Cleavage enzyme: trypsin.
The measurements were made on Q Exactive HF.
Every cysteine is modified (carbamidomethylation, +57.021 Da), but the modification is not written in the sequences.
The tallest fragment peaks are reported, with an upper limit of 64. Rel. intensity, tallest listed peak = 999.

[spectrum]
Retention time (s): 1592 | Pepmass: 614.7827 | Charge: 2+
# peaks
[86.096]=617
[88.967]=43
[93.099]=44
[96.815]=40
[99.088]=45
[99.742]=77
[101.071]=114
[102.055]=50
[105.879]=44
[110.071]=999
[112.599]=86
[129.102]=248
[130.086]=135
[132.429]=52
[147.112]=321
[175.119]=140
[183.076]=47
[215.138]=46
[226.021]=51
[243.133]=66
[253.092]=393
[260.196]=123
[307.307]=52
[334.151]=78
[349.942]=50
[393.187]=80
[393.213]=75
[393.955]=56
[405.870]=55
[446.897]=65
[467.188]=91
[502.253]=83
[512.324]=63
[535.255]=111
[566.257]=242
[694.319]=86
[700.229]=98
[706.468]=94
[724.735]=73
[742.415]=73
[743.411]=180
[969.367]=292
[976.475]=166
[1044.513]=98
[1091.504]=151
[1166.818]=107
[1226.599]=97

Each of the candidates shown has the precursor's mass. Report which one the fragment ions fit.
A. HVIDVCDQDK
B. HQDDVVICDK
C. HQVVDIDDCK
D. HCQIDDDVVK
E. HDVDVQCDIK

Candidate E, HDVDVQCDIK.

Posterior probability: 99%
Marked peaks: 86.096 imm(L/I), 101.071 imm(Q), 110.071 imm(H), 129.102 y1-H2O, 130.086 y1-NH3, 147.112 y1, 253.092 b2, 260.196 y2, 334.151 b3-H2O, 467.188 b4, 535.255 y4, 566.257 b5, 694.319 b6, 969.367 b8, 976.475 y8, 1091.504 y9